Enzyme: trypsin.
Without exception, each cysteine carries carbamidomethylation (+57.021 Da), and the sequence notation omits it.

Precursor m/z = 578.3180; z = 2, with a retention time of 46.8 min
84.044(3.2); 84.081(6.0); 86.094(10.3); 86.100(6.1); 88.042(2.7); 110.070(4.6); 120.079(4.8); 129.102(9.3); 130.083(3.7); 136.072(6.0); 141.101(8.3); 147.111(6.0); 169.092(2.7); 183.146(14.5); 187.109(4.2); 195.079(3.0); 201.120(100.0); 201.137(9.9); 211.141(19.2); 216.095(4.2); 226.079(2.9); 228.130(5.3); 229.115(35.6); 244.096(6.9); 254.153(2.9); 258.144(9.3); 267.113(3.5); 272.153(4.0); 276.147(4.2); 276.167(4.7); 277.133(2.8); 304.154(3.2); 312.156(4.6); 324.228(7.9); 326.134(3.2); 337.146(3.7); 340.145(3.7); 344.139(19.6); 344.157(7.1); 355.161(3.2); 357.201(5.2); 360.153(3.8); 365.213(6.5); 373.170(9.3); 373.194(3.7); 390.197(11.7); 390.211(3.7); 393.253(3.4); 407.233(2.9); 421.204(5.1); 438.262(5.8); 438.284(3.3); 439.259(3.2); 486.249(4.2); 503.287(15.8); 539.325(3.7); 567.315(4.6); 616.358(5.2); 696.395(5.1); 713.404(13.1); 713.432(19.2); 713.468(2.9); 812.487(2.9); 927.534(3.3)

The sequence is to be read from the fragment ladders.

The neutral mass is 1154.621 Da for the 2+ precursor at m/z 578.3180.

The y series goes from the C-terminus, and its starting value is water plus a proton (19.018):
y1 147.111: +128.093 = K
y2 276.147: +129.036 = E
y3 390.197: +114.050 = N
y4 503.287: +113.090 = L/I
y5 616.358: +113.071 = L/I
y7 812.487: +196.129 = a gap that could be P + V
What is left from the last y ion to MH+: 343.14 = an unresolved gap

b ions in order from the N-terminus, measured from a proton (1.007):
b2 229.115: +228.108 = a gap that could be D + L/I, or E + V, or M + P
b3 344.139: +115.024 = D

These steps get as far as (228.108 Da)D(196.129 Da)LLNEK, leaving the gaps open. Mass does not tell L from I, so L stands for either.

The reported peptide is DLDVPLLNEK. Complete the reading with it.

- DL: calculated 228.111, observed 228.108
- VP: calculated 196.121, observed 196.129
The whole peptide comes to 1154.618 Da, against 1154.621 measured.

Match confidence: firm, 99%
Marked peaks: 84.044 is immonium E-18; 84.081 is immonium K-17; 86.094 is immonium L/I; 88.042 is a1; 129.102 is y1-18; 130.083 is y1-17; 147.111 is y1; 183.146 is internal-PL-28; 201.120 is a2; 211.141 is internal-PL; 228.130 is internal-LN; 229.115 is b2; 258.144 is y2-18; 276.147 is y2; 312.156 is internal-DVP; 324.228 is internal-PLL; 326.134 is b3-18; 344.139 is b3; 357.201 is y6^2+; 373.170 is y3-17; 390.197 is y3; 438.262 is internal-PLLN; 439.259 is internal-PLLN 13C; 486.249 is y4-17; 503.287 is y4; 616.358 is y5; 696.395 is y6-17; 713.432 is y6; 812.487 is y7; 927.534 is y8